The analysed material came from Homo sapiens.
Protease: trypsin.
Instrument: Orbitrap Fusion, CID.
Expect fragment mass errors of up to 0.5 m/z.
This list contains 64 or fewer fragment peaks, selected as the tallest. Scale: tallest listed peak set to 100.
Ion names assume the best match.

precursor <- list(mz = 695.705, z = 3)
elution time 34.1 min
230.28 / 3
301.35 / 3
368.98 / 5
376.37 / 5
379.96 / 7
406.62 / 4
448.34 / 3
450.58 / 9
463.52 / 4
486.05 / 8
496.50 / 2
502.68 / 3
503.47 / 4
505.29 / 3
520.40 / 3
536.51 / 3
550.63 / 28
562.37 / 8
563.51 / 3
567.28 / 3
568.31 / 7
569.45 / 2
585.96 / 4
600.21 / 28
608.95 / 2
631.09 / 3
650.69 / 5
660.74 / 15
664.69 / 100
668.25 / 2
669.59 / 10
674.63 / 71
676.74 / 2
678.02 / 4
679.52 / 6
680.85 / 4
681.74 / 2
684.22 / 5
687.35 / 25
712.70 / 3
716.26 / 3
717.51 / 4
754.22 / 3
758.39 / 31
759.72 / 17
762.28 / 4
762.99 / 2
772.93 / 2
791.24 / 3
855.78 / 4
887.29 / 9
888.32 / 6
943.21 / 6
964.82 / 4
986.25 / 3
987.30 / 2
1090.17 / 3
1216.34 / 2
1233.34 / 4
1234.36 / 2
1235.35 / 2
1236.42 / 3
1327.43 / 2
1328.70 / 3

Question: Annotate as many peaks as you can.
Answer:
* 376.37 = y1
* 505.29 = y2
* 562.37 = y3
* 758.39 = y5
* 887.29 = y6
* 759.72 = y12^2+
* 568.31 = b4
* 450.58 = b7^2+
* 550.63 = b9^2+
* 600.21 = b10^2+
* 664.69 = b11^2+
* 563.51 = y3 isotope
* 569.45 = b4 isotope
* 888.32 = y6 isotope

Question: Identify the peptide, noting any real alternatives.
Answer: (+229.16)-GSGHPAYAEVEPVGEK(+229.16)
Confidence: near certain

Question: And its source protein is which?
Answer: Plexin domain-containing protein 2 (PLXDC2, Q6UX71), residues 505 to 520.

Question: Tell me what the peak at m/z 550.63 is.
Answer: m/z 550.63 is b9^2+: the first 9 residues (GSGHPAYAE), charge 2+.

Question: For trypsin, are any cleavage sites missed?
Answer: Zero.